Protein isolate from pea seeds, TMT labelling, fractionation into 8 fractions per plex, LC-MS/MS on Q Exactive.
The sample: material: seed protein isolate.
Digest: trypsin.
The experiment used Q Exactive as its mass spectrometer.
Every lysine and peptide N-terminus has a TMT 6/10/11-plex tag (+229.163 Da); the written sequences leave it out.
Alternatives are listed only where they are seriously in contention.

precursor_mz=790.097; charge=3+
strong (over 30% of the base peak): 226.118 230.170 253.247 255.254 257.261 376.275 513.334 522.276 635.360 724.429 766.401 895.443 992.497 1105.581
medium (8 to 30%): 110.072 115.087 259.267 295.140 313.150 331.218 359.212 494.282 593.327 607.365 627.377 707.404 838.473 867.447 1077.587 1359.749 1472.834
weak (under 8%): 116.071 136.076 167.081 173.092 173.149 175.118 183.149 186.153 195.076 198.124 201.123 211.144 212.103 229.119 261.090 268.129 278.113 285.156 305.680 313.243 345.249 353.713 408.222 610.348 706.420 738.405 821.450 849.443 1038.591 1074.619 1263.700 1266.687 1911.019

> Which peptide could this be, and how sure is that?
* EYLMEPLPQSINPNHK (99%)

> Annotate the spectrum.
* 110.072 = immonium H
* 136.076 = immonium Y
* 183.149 = internal PL-CO
* 198.124 = internal PQ-CO
* 201.123 = internal SI
* 211.144 = internal PL
* 212.103 = internal NP
* 226.118 = internal PQ
* 230.170 = intact tag
* 261.090 = internal ME
* 295.140 = internal PQS-H2O
* 305.680 = y3-NH3 2+
* 313.150 = internal PQS
* 331.218 = a1
* 359.212 = b1
* 376.275 = y1
* 494.282 = a2
* 513.334 = y2
* 522.276 = b2
* 607.365 = a3
* 610.348 = y3-NH3
* 627.377 = y3
* 635.360 = b3
* 706.420 = y4-H2O
* 707.404 = y4-NH3
* 724.429 = y4
* 738.405 = a4
* 766.401 = b4
* 821.450 = y5-NH3
* 838.473 = y5
* 867.447 = a5
* 895.443 = b5
* 992.497 = b6
* 1038.591 = y7
* 1077.587 = a7
* 1105.581 = b7
* 1263.700 = y9
* 1359.749 = y10-NH3

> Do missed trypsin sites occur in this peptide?
Missed sites: 0.

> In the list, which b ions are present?
b1, b2, b3, b4, b5, b6 and b7.

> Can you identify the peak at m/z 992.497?
The peak at m/z 992.497 is the ion b6, which here means the first 6 residues (EYLMEP), charge 1+.

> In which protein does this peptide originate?
NADPH-dependent aldehyde reductase 1 (KIW84_040221, A0A9D4X4R2, Pisum sativum), residues 20 to 35.